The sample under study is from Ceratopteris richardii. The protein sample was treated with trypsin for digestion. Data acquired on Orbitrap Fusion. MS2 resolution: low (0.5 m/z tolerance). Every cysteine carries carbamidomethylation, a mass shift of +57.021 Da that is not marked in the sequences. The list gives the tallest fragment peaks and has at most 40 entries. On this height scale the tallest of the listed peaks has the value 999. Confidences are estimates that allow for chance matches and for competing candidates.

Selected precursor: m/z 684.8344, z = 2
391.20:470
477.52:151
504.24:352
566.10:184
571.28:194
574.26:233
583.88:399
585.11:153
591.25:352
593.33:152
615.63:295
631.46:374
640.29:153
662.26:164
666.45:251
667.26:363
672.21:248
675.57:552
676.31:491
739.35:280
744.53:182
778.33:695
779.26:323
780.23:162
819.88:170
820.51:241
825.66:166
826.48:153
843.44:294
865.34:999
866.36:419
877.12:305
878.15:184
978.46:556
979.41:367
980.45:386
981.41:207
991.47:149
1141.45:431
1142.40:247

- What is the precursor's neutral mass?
  1367.654 Da = 2 × (m/z − 1.00728).

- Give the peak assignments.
  566.10 y(4), 778.33 y(6) +PD, 865.34 y(7) +S, 978.46 y(8) +L, 1141.45 y(9) +Y, 571.28 y(9)++, 391.20 b(3) +NLY, 504.24 b(4) +L, 591.25 b(5) +S, 574.26 b(5)-NH3, 675.57 parent-H2O++, 779.26 y(6) iso1, 866.36 y(7) iso1, 979.41 y(8) iso1, 1142.40 y(9) iso1

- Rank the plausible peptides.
  NLYLSPDPYMR
Posterior probability: 0.99

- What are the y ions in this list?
  y4, y6, y7, y8 and y9.